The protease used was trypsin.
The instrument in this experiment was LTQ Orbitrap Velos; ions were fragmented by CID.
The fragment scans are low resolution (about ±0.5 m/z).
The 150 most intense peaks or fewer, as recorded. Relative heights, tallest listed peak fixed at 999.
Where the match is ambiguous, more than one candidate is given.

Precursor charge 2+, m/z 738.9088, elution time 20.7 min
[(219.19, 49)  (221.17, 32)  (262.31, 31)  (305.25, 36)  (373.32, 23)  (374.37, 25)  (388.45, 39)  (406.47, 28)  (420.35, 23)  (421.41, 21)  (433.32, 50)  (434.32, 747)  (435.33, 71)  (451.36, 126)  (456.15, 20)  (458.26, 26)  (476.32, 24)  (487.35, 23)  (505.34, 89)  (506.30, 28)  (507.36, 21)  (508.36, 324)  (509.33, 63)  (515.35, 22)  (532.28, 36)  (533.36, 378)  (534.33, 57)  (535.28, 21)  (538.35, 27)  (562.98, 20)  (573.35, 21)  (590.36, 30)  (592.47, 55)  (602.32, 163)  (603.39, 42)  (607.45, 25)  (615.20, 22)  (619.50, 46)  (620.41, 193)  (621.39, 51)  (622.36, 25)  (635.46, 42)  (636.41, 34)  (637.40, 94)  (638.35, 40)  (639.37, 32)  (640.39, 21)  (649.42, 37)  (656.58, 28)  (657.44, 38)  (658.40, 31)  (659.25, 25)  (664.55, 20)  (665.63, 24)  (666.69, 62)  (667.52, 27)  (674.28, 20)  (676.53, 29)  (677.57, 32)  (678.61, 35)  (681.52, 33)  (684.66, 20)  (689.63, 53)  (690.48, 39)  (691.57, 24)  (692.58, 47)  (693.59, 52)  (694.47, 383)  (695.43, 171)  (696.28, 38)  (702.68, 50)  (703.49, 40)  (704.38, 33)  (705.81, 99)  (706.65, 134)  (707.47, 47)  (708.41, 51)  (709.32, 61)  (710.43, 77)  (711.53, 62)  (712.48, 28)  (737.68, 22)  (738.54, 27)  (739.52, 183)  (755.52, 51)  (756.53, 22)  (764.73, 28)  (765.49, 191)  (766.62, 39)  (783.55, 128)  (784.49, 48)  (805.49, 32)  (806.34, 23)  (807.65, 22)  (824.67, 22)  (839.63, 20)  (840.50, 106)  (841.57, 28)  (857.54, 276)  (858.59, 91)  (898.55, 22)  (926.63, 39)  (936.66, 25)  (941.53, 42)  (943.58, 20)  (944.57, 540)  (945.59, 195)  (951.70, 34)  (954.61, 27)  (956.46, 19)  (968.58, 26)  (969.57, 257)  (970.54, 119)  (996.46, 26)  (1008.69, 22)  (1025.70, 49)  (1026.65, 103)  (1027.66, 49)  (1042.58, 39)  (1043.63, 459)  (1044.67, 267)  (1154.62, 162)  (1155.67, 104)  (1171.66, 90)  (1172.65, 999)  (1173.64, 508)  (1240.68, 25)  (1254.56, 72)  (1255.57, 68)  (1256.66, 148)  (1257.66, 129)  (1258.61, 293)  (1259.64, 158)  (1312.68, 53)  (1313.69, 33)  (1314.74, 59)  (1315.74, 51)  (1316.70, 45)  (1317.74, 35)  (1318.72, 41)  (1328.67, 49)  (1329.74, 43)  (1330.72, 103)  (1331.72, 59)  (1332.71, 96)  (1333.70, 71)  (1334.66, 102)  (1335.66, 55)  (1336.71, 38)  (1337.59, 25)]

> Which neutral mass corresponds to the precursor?
Evaluating 2 × (m/z − 1.00728) gives 1475.803 Da.

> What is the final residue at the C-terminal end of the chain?
Lysine (K)

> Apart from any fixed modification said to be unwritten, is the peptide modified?
Yes, modified as follows: an iTRAQ 8-plex tag on the N-terminus and an iTRAQ 8-plex tag on K8.

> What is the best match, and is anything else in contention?
[iTRAQ8plex]-EVSYGEGK[iTRAQ8plex] (0.99)

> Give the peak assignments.
m/z 451.36: y1
m/z 508.36: y2
m/z 637.40: y3
m/z 694.47: y4
m/z 857.54: y5
m/z 944.57: y6
m/z 1043.63: y7
m/z 434.32: b1
m/z 533.36: b2
m/z 620.41: b3
m/z 783.55: b4
m/z 840.50: b5
m/z 969.57: b6
m/z 1026.65: b7
m/z 433.32: y1-18
m/z 515.35: b2-18
m/z 602.32: b3-18
m/z 765.49: b4-18
m/z 505.34: a2
m/z 592.47: a3
m/z 435.33: b1 iso1
m/z 509.33: y2 iso1
m/z 534.33: b2 iso1
m/z 603.39: b3-18 iso1
m/z 621.39: b3 iso1
m/z 638.35: y3 iso1
m/z 695.43: y4 iso1
m/z 766.62: b4-18 iso1
m/z 784.49: b4 iso1
m/z 841.57: b5 iso1
m/z 858.59: y5 iso1
m/z 945.59: y6 iso1
m/z 970.54: b6 iso1
m/z 1027.66: b7 iso1
m/z 1044.67: y7 iso1

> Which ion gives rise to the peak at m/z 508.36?
m/z 508.36 is due to y2, that is, the last 2 residues (GK), charge 1+.

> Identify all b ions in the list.
b1, b2, b3, b4, b5, b6 and b7.

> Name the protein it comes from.
Ras-related protein Rap-2b (Rap2b, P61227, Rattus norvegicus), residues 125 to 132.